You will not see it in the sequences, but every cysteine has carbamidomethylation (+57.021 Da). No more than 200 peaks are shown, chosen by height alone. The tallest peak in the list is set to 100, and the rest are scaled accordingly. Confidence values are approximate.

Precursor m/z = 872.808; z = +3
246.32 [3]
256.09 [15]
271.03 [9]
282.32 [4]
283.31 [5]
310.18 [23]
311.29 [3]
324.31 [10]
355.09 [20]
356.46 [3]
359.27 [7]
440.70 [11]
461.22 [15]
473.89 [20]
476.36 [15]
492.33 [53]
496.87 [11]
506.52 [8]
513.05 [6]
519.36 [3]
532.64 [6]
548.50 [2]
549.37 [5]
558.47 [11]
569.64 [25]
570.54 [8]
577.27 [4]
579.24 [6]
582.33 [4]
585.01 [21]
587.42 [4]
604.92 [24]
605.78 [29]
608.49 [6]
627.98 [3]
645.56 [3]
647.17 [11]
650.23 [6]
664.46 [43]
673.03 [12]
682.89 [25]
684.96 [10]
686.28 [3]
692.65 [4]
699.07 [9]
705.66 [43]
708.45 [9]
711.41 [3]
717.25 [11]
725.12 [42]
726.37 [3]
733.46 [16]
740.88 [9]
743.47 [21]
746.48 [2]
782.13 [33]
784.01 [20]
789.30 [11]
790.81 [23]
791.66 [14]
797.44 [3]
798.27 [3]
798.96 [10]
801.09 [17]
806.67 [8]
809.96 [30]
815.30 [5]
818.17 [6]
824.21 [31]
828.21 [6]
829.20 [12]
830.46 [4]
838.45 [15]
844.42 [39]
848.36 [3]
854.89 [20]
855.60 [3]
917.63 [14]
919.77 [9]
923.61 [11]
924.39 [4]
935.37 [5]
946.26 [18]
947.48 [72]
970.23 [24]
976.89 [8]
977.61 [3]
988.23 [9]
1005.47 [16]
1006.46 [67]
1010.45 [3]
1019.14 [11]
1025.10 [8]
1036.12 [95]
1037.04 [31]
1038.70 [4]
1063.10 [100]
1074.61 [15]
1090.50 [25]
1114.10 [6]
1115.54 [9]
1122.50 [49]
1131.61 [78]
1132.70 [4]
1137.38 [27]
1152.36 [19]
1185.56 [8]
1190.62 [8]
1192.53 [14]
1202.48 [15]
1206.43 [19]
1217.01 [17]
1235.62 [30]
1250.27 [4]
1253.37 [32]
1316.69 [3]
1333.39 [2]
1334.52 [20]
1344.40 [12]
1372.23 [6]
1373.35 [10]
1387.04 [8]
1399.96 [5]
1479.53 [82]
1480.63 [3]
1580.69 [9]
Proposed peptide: IAAVPSSVVVLTPETFDSVVLDETK
Est. probability: 0.99
Modifications: none
Formula: C118H194N26O40
Monoisotopic mass: 2615.3946 Da
Matched intensity: 36%
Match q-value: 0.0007
Species: Oryza sativa
Precursor neutral mass: 2615.402 Da
Explained peaks: b3 (256.09); b4 (355.09); y4-H2O (473.89); b12^2 (569.64); y5 (604.92); y6-H2O (686.28); b8 (725.12); y14^2 (790.81); b9 (824.21); b17-H2O^2 (854.89); y17^2 (946.26); y9-NH3 (988.23); y9 (1005.47); b20^2 (1006.46); b21^2 (1063.10); y21^2 (1131.61); b12 (1137.38); y10 (1152.36); y23^2 (1217.01); b24^2 (1235.62); y11 (1253.37); y13 (1479.53); y13 isotope (1480.63); y14 (1580.69)

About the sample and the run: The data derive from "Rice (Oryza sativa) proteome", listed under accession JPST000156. The sample material stems from Oryza sativa. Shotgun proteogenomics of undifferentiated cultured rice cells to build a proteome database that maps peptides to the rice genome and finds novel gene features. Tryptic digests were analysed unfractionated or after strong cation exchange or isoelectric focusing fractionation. Experimental condition: material: undifferentiated cultured cells; extract: tryptic digest; fraction: SCX flow-through. The digest was prepared with trypsin. Mass spectrometer LTQ Orbitrap, fragmentation CID. Fragment m/z values are accurate only to about 0.5.